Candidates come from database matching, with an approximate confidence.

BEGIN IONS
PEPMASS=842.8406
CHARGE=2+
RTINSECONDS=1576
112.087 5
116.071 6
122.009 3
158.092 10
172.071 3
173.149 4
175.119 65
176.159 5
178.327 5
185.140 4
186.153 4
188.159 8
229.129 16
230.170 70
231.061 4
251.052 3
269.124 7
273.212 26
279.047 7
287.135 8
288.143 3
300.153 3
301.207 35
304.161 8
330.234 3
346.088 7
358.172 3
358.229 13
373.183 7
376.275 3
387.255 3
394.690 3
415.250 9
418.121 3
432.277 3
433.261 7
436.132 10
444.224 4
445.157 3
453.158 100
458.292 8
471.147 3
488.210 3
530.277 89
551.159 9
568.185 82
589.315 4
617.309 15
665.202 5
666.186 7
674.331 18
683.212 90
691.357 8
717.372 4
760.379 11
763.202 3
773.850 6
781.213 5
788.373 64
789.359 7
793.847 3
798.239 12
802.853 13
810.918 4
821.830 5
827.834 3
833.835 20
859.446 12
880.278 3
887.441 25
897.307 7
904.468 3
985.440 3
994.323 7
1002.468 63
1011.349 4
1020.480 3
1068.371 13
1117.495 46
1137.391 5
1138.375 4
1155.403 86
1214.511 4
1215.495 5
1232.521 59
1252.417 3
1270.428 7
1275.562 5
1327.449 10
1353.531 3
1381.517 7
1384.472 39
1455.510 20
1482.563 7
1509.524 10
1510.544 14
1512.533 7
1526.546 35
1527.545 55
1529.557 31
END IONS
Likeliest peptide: [+229.1629]-AGGDSGNVDDDC[+45.9877]ER
Confidence: 0.99
Modifications: a TMT 6/10/11-plex tag on the N-terminus and methylthio (MMTS) blocking on C12 | Calculated monoisotopic mass: 1683.6668 Da | Precursor error: -0.1 ppm | Cleavages seen: 13 of 13 | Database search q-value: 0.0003 | Protein: Ubiquitin carboxyl-terminal hydrolase 47 (Usp47, Q8BY87) | Position in protein: 845-858 | Organism: Mus musculus | Order not fixed by the main ion series: none
Interpreted peaks: immonium R-NH3 112.087 | y1-NH3+ 158.092 | int. GN 172.071 | y1+ 175.119 | cleaved tag 230.170 | int. DD 231.061 | int. C[+45.9877]E-CO 251.052 | a1+ 273.212 | int. C[+45.9877]E 279.047 | y2-NH3+ 287.135 | b1+ 301.207 | y2+ 304.161 | a2+ 330.234 | int. DDD 346.088 | int. SGNV 358.172 | b2+ 358.229 | a3+ 387.255 | b3+ 415.250 | y3-NH3+ 436.132 | int. VDDD 445.157 | y3+ 453.158 | b4+ 530.277 | y4-NH3+ 551.159 | y4+ 568.185 | a5+ 589.315 | b5+ 617.309 | y5-H2O+ 665.202 | y5-NH3+ 666.186 | b6+ 674.331 | y5+ 683.212 | a7+ 760.379 | y6-NH3+ 781.213 | b7+ 788.373 | y6+ 798.239 | p-H2O++ 833.835 | a8+ 859.446 | y7-NH3+ 880.278 | b8+ 887.441 | y7+ 897.307 | b9-NH3+ 985.440 | y8-NH3+ 994.323 | b9+ 1002.468 | y8+ 1011.349 | y9+ 1068.371 | b10+ 1117.495 | y10-H2O+ 1137.391 | y10-NH3+ 1138.375 | y10+ 1155.403 | b11-H2O+ 1214.511 | b11-NH3+ 1215.495 | b11+ 1232.521 | y11-H2O+ 1252.417 | y11+ 1270.428 | y12+ 1327.449 | a12+ 1353.531 | b12+ 1381.517 | y13+ 1384.472

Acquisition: The material is from Mus musculus. Sample conditions: strain: C57BL/6J; material: quadriceps muscle; extract: TiO2 phosphopeptide enrichment (acetyl-lysine flow-through); sex: female; mixed groups: young, aged, aged + Corylin, pooled reference. Protease: trypsin. Data were collected on Orbitrap Fusion Lumos.